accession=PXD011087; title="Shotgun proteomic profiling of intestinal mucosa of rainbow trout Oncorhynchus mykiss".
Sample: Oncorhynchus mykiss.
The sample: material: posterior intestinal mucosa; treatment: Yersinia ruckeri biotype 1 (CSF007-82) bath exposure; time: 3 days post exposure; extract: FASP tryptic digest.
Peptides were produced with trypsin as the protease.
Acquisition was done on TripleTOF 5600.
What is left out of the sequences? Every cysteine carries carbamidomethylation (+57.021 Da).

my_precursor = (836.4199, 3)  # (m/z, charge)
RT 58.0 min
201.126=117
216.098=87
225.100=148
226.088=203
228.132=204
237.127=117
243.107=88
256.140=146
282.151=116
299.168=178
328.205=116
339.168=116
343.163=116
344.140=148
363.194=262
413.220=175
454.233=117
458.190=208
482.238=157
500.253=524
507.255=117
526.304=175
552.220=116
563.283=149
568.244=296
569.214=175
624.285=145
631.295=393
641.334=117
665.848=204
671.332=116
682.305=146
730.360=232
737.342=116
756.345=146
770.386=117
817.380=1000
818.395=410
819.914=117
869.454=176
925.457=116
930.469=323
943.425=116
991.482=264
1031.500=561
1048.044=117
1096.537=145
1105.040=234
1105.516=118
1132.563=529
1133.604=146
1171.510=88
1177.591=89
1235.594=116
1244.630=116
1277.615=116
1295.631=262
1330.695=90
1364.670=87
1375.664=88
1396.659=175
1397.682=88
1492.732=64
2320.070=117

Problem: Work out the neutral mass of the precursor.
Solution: Using (m/z − 1.00728) × 3, the mass is 2506.238 Da.

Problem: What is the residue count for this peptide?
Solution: Residues: 22.

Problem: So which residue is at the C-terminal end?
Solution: Lysine, written K.

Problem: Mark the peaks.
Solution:
- 363.19: y(3)+ +SEK
- 500.25: y(4)+ +H
- 631.30: y(5)+ +M
- 730.36: y(6)+ +V
- 817.38: y(7)+ +S
- 930.47: y(8)+ +L
- 1031.50: y(9)+ +T
- 1132.56: y(10)+ +T
- 1295.63: y(11)+ +Y
- 1396.66: y(12)+ +T
- 819.91: y(14)++ +KN
- 991.48: y(17)++ +DDI
- 1105.04: y(19)++ +NL
- 299.17: b(3)+ +AVQ
- 413.22: b(4)+ +N
- 526.30: b(5)+ +L
- 641.33: b(6)+ +D
- 756.35: b(7)+ +D
- 1375.66: b(12)+
- 482.24: y(4)-H2O+
- 507.26: y(9)-H2O++
- 1277.62: y(11)-H2O+
- 1492.73: y(13)-H2O+
- 925.46: y(16)-NH3++
- 1096.54: y(19)-NH3++
- 2320.07: y(20)-NH3+
- 216.10: int NT
- 225.10: int HS
- 228.13: int VQ
- 243.11: int QN
- 343.16: int NLD
- 458.19: int NLDD

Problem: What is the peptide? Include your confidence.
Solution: AVQNLDDIKNTYTTLSVMHSEK (prob. 99%)

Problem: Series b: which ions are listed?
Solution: b3, b4, b5, b6, b7 and b12.

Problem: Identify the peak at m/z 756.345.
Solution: m/z 756.345: b(7)+, the first 7 residues (AVQNLDD), charge 1+.